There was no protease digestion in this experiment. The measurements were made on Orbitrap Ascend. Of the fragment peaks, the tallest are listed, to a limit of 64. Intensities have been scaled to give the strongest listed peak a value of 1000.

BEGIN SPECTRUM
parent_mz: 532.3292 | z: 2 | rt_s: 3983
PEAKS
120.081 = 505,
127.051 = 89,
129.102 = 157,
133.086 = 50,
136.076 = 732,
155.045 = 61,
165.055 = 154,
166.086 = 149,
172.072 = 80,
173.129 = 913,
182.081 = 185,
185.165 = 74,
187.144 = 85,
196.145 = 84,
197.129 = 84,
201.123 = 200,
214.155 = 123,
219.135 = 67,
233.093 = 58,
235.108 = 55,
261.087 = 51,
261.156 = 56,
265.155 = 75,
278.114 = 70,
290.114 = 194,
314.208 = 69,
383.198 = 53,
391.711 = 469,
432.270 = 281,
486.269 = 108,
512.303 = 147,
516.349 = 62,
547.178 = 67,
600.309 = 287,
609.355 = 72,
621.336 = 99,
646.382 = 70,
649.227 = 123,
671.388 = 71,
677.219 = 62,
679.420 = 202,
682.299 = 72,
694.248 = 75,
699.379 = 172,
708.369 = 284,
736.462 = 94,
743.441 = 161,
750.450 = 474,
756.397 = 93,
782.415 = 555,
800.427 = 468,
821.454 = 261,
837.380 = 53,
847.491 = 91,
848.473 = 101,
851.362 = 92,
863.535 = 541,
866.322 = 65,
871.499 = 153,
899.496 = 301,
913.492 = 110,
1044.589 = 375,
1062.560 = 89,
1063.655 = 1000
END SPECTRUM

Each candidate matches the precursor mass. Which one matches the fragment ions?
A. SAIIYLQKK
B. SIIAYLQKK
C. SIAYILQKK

Best fit: B

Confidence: very high
Peak assignments:
m/z 129.10: y1-18
m/z 136.08: Imm-Y
m/z 173.13: a2
m/z 201.12: b2
m/z 314.21: b3
m/z 432.27: y7^2
m/z 516.35: y4
m/z 679.42: y5
m/z 750.45: y6
m/z 863.54: y7
m/z 1063.66: precursor